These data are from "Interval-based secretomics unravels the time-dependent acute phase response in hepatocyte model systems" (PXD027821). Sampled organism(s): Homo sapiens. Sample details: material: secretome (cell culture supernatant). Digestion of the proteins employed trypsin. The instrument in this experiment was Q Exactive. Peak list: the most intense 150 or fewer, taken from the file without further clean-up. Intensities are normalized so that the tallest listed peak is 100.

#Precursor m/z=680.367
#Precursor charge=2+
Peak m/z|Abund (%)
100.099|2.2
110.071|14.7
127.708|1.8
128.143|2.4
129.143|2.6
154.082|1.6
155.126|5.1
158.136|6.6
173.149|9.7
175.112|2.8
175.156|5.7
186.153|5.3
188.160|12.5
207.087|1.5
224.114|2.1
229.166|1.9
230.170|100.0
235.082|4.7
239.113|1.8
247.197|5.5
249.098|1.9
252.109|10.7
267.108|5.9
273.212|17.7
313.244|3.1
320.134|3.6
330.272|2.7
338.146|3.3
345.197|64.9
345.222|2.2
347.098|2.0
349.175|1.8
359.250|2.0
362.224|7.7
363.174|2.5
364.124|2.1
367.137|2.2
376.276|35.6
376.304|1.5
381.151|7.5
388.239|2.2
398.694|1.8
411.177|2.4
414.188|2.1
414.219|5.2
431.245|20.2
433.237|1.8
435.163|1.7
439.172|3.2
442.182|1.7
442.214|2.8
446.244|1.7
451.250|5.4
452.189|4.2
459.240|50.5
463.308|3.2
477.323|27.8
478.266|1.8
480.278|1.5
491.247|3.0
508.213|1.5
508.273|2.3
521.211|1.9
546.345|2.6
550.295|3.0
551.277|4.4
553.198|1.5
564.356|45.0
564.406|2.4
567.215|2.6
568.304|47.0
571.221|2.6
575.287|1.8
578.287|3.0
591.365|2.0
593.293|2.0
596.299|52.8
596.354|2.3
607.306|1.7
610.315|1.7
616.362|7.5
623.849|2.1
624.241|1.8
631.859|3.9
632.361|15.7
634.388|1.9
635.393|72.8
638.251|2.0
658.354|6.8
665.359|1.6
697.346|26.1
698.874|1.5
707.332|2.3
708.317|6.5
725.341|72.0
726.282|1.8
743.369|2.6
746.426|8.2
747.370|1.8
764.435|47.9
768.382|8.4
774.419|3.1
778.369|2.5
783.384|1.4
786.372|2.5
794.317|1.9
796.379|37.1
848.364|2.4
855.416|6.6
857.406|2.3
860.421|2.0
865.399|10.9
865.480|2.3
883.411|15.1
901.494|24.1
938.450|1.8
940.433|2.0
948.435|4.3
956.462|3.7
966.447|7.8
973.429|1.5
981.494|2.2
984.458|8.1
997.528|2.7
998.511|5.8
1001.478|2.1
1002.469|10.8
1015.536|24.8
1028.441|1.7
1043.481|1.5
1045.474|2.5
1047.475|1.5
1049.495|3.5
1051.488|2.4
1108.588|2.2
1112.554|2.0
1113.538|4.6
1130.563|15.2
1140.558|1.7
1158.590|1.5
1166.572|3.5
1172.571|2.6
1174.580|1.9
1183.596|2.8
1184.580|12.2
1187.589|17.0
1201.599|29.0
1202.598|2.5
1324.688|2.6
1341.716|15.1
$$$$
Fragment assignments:
376.276	y1
477.323	y2
564.356	y3
635.393	y4
764.435	y5
901.494	y6
451.250	y6++
1015.536	y7
508.273	y7++
345.197	b1
459.240	b2
596.299	b3
725.341	b4
363.174	b4++
796.379	b5
398.694	b5++
883.411	b6
984.458	b7
359.250	y1-NH3
546.345	y3-H2O
746.426	y5-H2O
997.528	y7-H2O
998.511	y7-NH3
578.287	b3-H2O
707.332	b4-H2O
708.317	b4-NH3
778.369	b5-H2O
865.399	b6-H2O
966.447	b7-H2O
431.245	a2
568.304	a3
697.346	a4
768.382	a5
855.416	a6
956.462	a7
224.114	int(NH-CO)
239.113	int(HE-CO)
249.098	int(HE-H2O)
252.109	int(NH)
267.108	int(HE)
320.134	int(HEA-H2O)
338.146	int(HEA)
381.151	int(NHE)
452.189	int(NHEA)
110.071	H immonium
230.170	intact tag
128.143	reporter ion
129.143	reporter ion
Leading candidate: [TMT6plex]-DNHEASTK[TMT6plex], 99%
Chemical formula: C51[13C]8H96N14[15N]2O20
Monoisotopic mass: 1358.7196 Da
Protein match: PC4 and SFRS1-interacting protein (PSIP1, O75475)
Species: Homo sapiens
Precursor neutral mass: 1358.719 Da
Stretches of unproven order: none